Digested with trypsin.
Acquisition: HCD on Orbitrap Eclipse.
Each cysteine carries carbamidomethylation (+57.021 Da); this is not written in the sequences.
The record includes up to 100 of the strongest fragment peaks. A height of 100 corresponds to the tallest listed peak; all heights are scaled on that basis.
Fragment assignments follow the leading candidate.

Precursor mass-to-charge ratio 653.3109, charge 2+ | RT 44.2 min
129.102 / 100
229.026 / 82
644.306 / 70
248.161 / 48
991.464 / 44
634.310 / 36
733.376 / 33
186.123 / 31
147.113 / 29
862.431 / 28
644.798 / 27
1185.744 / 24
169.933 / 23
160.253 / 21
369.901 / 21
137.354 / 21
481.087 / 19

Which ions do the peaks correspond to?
[(147.113, "y1 +K"), (248.161, "y2 +T"), (634.310, "y5 +EQE"), (733.376, "y6 +V"), (862.431, "y7 +E"), (991.464, "y8 +E"), (129.102, "y1-H2O"), (644.306, "prec-H2O++"), (644.798, "prec-NH3++"), (186.123, "internal GK")]

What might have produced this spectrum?
1. EGKEEVEQETK, 99%

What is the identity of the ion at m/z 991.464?
The peak at m/z 991.464 is assigned to y8, which represents the last 8 residues (EEVEQETK), charge 1+.

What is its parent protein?
Neurofilament medium polypeptide (NEFM, P07197), residues 807 to 817.